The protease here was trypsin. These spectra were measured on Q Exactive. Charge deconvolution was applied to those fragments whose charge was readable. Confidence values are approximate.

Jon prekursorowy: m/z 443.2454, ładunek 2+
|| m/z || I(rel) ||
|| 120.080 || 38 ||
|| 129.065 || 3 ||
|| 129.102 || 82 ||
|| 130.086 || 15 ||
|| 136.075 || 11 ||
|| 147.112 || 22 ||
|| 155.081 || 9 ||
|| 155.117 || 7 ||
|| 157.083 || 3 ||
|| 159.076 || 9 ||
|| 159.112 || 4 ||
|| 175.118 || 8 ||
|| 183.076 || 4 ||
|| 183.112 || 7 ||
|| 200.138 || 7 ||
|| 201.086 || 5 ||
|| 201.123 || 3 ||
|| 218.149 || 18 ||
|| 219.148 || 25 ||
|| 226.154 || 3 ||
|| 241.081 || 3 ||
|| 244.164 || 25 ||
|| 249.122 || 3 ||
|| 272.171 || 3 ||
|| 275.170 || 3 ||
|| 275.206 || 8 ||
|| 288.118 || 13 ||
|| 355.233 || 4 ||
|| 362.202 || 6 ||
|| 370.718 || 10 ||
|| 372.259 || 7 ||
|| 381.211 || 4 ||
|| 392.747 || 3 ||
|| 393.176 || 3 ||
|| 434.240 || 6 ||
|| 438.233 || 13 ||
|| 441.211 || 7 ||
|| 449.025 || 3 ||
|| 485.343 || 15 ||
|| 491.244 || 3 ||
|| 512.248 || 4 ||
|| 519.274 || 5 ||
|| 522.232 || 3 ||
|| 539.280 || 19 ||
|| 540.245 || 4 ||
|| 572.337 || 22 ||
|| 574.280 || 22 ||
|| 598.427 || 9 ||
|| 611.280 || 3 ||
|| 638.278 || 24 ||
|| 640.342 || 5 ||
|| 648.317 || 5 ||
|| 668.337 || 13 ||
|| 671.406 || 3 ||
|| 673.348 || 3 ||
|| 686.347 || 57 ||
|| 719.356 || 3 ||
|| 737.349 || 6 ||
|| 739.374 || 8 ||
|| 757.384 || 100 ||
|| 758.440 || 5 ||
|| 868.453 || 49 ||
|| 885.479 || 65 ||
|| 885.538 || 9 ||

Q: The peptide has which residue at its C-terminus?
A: Residue: lysine (K).

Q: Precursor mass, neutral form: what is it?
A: The value is 884.476 Da, the product of (m/z − 1.00728) and 2.

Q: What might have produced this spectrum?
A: KAFTGYAK - 99%

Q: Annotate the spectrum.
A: [(120.080, "imm. F"), (129.102, "y1-H2O"), (130.086, "y1-NH3"), (136.075, "imm. Y"), (147.112, "y1"), (183.112, "b2-NH3"), (200.138, "b2"), (201.123, "y2-NH3"), (218.149, "y2"), (381.211, "y3"), (393.176, "TGYA internal"), (434.240, "precursor-H2O++"), (438.233, "y4"), (539.280, "y5"), (640.342, "a6"), (668.337, "b6"), (686.347, "y6"), (739.374, "b7"), (757.384, "y7"), (885.479, "precursor")]

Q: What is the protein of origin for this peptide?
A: Large ribosomal subunit protein uL3z (ARP1, P17094), residues 128 to 135 (other genes whose proteins hold it: 6).

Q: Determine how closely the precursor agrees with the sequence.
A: Compared with the calculated m/z (443.2451), the error amounts to +0.7 ppm.

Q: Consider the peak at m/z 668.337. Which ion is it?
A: m/z 668.337 is due to b6, that is, the first 6 residues (KAFTGY), charge 1+.